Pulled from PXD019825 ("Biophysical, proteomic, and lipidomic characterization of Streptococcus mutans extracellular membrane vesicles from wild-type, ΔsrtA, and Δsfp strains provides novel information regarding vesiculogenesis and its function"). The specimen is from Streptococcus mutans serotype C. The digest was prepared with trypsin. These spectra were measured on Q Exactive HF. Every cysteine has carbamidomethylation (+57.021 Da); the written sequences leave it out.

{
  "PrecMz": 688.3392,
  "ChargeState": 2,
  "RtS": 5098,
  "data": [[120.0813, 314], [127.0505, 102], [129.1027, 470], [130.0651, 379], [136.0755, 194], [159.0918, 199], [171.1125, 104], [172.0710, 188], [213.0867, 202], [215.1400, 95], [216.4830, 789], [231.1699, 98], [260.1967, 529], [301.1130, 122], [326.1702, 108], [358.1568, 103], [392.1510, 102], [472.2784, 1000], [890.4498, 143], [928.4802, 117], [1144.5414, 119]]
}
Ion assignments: 120.0813 = imm F, 129.1027 = y1-H2O, 172.0710 = b2, 213.0867 = internal PD, 260.1967 = y2, 301.1130 = b3, 326.1702 = internal PDI, 358.1568 = internal DEL, 472.2784 = y4, 928.4802 = y8
What it could be:
#1 GNEFDELVPDIK	strong, 90%
Modifications: none
Formula: C61H94N14O22
Share of listed intensity explained: 58%
Protein's organism: Streptococcus mutans
Precursor neutral mass: 1374.664 Da